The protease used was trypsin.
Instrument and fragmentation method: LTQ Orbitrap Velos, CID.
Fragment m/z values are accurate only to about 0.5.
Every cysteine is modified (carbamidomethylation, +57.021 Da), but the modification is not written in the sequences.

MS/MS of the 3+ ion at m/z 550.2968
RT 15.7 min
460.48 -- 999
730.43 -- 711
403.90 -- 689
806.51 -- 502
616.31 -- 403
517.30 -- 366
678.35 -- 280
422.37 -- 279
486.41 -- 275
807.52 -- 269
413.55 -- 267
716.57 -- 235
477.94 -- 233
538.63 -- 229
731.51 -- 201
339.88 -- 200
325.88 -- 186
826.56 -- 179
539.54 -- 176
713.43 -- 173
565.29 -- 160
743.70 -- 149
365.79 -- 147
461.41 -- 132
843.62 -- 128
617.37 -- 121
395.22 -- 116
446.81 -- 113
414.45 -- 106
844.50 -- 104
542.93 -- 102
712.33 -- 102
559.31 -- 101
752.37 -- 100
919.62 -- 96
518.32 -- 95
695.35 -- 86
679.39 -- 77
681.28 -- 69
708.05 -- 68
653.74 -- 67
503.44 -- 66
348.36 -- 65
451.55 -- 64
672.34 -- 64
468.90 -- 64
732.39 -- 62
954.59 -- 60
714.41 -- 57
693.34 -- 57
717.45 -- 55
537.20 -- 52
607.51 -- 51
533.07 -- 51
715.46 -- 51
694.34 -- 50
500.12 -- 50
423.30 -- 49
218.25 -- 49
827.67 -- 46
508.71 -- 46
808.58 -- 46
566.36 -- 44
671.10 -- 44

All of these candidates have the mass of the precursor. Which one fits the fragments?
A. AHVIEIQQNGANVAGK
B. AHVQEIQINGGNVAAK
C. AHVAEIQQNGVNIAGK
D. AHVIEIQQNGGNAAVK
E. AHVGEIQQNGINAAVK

B
How many b and y ions does each candidate match? 9 for A, 22 for B, 3 for C, 9 for D and 5 for E.

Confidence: 99%
What each peak is: y2 = 218.25; b6²⁺ = 339.88; y8²⁺ = 365.79; b7²⁺ = 403.90; y9²⁺ = 422.37; b8²⁺ = 460.48; y10²⁺ = 486.41; b9²⁺ = 517.30; y11²⁺ = 542.93; y6 = 559.31; b5 = 565.29; b5 iso1 = 566.36; y12²⁺ = 607.51; y7 = 616.31; y7 iso1 = 617.37; b6 = 678.35; b6 iso1 = 679.39; y8-NH3 = 713.43; y8-NH3 iso1 = 714.41; b14²⁺ = 716.57; y8 = 730.43; y8 iso1 = 731.51; b15²⁺ = 752.37; b7 = 806.51; b7 iso1 = 807.52; y9 = 843.62; b8 = 919.62